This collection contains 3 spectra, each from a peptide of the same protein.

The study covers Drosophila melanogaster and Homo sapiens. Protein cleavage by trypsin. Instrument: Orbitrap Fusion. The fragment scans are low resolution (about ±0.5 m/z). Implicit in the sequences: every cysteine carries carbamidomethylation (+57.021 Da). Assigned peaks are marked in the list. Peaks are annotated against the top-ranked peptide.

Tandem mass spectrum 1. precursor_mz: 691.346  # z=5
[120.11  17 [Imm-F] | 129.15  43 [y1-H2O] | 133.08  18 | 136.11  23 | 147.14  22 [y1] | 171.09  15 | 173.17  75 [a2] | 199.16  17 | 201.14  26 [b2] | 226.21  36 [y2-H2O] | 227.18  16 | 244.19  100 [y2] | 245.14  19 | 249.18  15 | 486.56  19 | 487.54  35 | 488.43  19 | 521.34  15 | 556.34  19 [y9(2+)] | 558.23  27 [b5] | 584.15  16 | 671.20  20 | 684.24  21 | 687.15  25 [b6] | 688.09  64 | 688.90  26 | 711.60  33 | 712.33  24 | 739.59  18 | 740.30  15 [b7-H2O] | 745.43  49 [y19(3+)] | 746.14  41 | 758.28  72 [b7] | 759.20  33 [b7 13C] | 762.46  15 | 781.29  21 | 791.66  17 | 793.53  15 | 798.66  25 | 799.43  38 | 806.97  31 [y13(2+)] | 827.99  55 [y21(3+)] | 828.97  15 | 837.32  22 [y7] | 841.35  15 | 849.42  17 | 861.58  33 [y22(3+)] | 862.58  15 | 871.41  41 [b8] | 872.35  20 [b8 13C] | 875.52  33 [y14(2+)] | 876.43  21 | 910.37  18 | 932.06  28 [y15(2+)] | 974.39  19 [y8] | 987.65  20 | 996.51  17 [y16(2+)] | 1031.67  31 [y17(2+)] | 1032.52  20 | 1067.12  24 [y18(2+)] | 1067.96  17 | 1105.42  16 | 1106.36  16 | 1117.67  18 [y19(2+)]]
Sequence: SLNKDEALTSCTAAQLHFILQHHFDVTMPK
Chance of being right: 0.99
Close rivals: none found

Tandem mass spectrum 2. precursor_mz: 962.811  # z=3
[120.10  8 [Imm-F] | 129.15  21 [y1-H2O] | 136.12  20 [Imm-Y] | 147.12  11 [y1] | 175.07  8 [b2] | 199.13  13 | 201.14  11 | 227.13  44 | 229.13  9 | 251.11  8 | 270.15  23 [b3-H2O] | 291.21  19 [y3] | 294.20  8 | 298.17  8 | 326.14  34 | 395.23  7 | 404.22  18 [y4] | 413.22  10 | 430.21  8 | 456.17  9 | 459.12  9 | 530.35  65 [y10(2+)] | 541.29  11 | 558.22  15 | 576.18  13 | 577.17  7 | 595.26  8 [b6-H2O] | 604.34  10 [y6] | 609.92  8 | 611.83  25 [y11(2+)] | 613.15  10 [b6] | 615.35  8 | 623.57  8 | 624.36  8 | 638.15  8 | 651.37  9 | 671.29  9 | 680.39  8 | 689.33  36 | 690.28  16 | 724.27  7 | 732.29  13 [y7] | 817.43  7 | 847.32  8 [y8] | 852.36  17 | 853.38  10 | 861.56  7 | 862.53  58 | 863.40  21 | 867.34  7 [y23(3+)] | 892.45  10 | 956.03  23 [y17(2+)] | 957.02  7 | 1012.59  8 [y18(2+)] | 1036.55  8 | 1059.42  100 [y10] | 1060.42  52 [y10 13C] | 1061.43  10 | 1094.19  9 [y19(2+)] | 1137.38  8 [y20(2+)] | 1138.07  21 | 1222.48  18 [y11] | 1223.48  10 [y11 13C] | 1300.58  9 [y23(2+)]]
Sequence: SSLPEVSYIKPANFMYPDDQSIIGSK
Chance of being right: 0.99
Close rivals: none found

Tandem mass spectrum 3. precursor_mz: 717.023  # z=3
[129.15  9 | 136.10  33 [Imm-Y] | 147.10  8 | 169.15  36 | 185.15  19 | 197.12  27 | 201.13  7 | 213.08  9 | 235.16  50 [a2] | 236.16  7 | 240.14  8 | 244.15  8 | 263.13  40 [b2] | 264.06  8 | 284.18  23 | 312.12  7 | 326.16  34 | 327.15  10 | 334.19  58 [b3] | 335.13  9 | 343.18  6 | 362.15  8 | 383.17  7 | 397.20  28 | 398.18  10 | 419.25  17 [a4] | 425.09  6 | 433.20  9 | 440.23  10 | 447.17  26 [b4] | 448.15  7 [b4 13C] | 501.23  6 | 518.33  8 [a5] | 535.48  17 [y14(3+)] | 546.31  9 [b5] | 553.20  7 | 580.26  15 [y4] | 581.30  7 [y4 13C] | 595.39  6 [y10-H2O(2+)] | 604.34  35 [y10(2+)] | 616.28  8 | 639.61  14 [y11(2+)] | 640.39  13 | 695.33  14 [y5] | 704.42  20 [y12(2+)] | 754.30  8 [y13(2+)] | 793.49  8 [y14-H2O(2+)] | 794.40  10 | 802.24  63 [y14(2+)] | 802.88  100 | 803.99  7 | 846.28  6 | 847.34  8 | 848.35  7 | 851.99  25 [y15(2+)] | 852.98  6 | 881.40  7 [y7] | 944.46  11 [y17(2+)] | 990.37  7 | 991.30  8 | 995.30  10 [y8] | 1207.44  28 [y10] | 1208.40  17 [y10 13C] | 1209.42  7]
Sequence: YVALVPVEAPDNGEDKNYR
Chance of being right: 0.99
Close rivals: none found

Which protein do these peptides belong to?
ATP-dependent DNA helicase 2 subunit 1 (Irbp, Q23976, Drosophila melanogaster).

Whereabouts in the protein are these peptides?
SSLPEVSYIKPANFMYPDDQSIIGSK (365-390), YVALVPVEAPDNGEDKNYR (421-439), SLNKDEALTSCTAAQLHFILQHHFDVTMPK (586-615).

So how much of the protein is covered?
The protein has 631 residues and they cover 75 of them (12%).